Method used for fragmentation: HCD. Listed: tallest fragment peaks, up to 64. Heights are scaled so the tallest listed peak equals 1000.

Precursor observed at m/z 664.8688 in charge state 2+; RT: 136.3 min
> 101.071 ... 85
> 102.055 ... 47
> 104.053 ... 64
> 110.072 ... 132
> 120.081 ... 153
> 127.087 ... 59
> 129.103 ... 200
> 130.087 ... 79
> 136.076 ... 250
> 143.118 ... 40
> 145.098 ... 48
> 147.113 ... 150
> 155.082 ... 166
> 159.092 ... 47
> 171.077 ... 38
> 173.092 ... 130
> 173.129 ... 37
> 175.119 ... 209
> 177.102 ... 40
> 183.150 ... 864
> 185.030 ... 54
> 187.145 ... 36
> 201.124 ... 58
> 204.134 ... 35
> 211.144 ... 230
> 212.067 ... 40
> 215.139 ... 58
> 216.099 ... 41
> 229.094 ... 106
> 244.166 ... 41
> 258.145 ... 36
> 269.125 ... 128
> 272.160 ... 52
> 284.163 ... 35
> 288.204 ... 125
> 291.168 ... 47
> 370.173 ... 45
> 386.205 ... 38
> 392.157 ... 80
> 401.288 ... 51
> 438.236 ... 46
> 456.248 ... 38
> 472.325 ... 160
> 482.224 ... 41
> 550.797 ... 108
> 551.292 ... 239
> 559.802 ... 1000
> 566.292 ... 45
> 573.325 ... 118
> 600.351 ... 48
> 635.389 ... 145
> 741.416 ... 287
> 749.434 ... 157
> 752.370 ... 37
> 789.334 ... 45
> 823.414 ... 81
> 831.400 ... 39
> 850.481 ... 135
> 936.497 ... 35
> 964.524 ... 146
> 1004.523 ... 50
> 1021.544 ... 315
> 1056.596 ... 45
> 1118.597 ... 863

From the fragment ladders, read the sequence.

With a charge of 2+, the precursor at m/z 664.8688 amounts to 1327.723 Da as a neutral molecule.

y ions in order from the C-terminus, measured from water plus a proton (19.018):
y1 175.119: +156.101 = R
y2 288.204: +113.085 = L/I
y3 401.288: +113.084 = L/I
y4 472.325: +71.037 = A
y5 635.389: +163.064 = Y
y6 749.434: +114.045 = N
y7 850.481: +101.047 = T
y8 964.524: +114.043 = N
y9 1021.544: +57.020 = G
y10 1118.597: +97.053 = P
Difference between MH+ and the last y ion: 210.13 = a gap consistent with L/I + P

Putting the steps together: (210.13 Da)PGNTNYALLR. This is not a full sequence. Mass does not tell L from I, so L stands for either.

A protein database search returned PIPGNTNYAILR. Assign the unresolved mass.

210.13 = PI (calculated 210.137)
Whole peptide: calculated 1327.725 Da, measured 1327.723.

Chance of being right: 99%
Fragment matches:
ion	m/z
internal PG-CO	127.09
immonium Y	136.08
internal PG	155.08
y1	175.12
a2	183.15
b2	211.14
internal NT	216.10
internal PGN	269.13
y2	288.20
internal PGNT	370.17
y3	401.29
y4	472.33
y10-H2O++	550.80
y10-NH3++	551.29
y10++	559.80
y5	635.39
y6	749.43
y7	850.48
y8	964.52
y9-NH3	1004.52
y9	1021.54
y10	1118.60